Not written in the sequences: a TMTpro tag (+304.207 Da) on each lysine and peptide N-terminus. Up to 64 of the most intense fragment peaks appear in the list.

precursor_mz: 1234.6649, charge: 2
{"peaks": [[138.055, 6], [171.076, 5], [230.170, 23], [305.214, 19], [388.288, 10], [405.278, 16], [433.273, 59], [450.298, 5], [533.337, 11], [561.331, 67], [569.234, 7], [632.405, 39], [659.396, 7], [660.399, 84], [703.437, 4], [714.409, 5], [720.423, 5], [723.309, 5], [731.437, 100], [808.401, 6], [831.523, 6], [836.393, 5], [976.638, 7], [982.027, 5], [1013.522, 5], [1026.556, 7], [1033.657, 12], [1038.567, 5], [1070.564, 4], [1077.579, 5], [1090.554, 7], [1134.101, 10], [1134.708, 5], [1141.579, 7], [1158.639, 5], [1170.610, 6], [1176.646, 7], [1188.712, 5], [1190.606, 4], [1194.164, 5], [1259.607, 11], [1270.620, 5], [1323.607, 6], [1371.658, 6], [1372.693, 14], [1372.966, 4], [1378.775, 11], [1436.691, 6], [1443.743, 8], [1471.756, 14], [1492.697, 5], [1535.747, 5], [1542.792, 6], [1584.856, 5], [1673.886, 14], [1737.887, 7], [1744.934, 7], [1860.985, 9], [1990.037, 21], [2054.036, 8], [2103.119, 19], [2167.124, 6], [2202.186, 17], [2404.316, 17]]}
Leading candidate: QQVAPM[+15.9949]DDETGKELVLA, leaning; QQVAP[+15.9949]MDDETGKELVLA, doubtful
Protein: Spectrin alpha chain, non-erythrocytic 1 (Sptan1, P16546)
Organism: Mus musculus
Measured neutral mass: 2467.315 Da
Fragment assignments under the best match: 976.638 y6, 1033.657 y7, 1134.708 y8, 1378.775 y10, 1737.887 y13, 433.273 b1, 561.331 b2, 660.399 b3, 731.437 b4, 1090.554 b7, 1492.697 b11, 2054.036 b13, 2167.124 b14, 1673.886 y13-CH4SO, 1744.934 y14-CH4SO, 714.409 b4-NH3, 1026.556 b7-CH4SO, 1141.579 b8-CH4SO, 1270.620 b9-CH4SO, 1860.985 b12-CH4SO, 1990.037 b13-CH4SO, 2103.119 b14-CH4SO, 2202.186 b15-CH4SO, 405.278 a1, 533.337 a2, 632.405 a3, 703.437 a4, 720.423 ETGK internal, 305.214 tag ion

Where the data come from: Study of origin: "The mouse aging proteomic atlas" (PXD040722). Biological source: Mus musculus. Experimental condition: strain: C57BL/6J; genotype: wild type; mixed in run: ages 6, 15, 24 and 30 months. The proteins underwent trypsin digestion. Analysis was carried out on Orbitrap Fusion Lumos.